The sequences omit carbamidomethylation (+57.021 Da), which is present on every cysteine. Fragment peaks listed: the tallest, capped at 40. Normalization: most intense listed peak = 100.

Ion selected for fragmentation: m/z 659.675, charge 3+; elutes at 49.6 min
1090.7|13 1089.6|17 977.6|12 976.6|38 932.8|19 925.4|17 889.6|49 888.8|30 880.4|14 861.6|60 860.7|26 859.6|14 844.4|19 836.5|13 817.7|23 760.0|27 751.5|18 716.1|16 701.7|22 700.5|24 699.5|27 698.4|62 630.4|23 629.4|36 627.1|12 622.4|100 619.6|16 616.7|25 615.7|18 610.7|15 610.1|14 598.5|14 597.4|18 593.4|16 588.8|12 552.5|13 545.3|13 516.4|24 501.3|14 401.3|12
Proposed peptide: (+42.01)-ASGSDSKADDLSTAILKQK (confident, 99%)
Modified residues: acetylation on the N-terminus
Monoisotopic mass: 1976.0062 Da
Explained intensity: 46%
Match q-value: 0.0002
Protein: Transitional endoplasmic reticulum ATPase (LOC430766, A0A1D5NTY5)
Residues: 2-20
Organism: Gallus gallus
Measured neutral mass: 1976.003 Da
Fragment matches: y4 (516.4); b11++ or y15+++ (545.3); b12++ (588.8); y11++ (616.7); y18+++ (622.4); y5 (629.4); y13++ (716.1); y16++ (860.7); b9 (861.6); y8 (888.8); y18++ (932.8); b10 (976.6); b10 13C (977.6); b11 (1089.6); b11 13C (1090.7)

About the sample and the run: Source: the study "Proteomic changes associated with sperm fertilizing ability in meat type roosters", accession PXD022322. The analysed material came from Gallus gallus. Recorded for this sample: material: spermatozoa. Digestion enzyme: trypsin. Instrument: LTQ Orbitrap Velos. MS2 resolution: low (0.5 m/z tolerance).